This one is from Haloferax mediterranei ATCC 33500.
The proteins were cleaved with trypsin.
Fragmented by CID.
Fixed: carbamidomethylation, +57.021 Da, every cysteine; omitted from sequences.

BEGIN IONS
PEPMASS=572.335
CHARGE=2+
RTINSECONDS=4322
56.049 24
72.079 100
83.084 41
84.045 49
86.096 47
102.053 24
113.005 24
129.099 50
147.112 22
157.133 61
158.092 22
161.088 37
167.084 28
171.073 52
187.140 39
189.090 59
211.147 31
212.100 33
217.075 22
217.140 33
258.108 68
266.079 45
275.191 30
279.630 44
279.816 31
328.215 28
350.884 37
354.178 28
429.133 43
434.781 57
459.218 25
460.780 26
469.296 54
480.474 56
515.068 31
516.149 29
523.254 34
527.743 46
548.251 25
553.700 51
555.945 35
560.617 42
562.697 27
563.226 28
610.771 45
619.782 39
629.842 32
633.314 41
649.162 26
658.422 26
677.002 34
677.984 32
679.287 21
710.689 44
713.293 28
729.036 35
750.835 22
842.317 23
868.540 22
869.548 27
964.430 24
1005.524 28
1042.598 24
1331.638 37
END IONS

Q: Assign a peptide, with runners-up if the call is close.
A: TSSPLVDLALK, 0.99

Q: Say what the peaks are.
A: 72.079 Imm-V; 258.108 b3-H2O; 189.090 b2; 434.781 y8++; 469.296 y9-H2O++; 86.096 Imm-L/I; 658.422 y6; 1042.598 y10; 868.540 y8; 147.112 y1

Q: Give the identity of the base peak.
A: The m/z 72.079 peak is Imm-V, meaning the immonium ion of valine.

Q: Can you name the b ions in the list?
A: b2.

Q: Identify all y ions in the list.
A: y1, y6, y8 and y10.

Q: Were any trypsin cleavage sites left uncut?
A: Zero missed sites.